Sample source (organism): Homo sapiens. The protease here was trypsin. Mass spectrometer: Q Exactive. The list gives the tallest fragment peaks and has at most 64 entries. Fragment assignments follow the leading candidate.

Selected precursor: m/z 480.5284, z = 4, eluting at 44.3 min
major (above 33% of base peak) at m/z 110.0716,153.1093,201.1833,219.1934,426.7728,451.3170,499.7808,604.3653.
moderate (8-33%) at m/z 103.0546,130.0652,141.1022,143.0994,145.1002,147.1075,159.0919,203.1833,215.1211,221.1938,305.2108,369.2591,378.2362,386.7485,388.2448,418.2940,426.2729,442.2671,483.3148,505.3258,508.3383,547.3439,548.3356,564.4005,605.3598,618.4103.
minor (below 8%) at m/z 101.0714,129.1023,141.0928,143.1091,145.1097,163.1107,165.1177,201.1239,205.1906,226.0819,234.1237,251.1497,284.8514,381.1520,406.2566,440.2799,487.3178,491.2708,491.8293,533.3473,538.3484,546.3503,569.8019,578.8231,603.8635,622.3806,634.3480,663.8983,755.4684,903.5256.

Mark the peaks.
451.3170 -> y1 +K[iTRAQ8plex], 508.3383 -> y2 +G, 622.3806 -> y3 +N, 406.2566 -> b1 +[iTRAQ8plex]-T, 505.3258 -> b2 +V, 618.4103 -> b3 +L, 755.4684 -> b4 +H, 378.2362 -> b4^2, 442.2671 -> b5^2 +Q, 499.7808 -> b6^2 +D, 604.3653 -> y3-H2O, 605.3598 -> y3-NH3, 487.3178 -> b2-H2O, 491.2708 -> b6-NH3^2, 381.1520 -> int. HQD, 101.0714 -> immonium Q, 110.0716 -> immonium H, 159.0919 -> immonium W, 305.2108 -> tag ion

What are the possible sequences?
[iTRAQ8plex]-TVLHQDWLNGK[iTRAQ8plex] - almost certain, 99%

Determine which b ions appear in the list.
b1, b2, b3, b4, b5 and b6.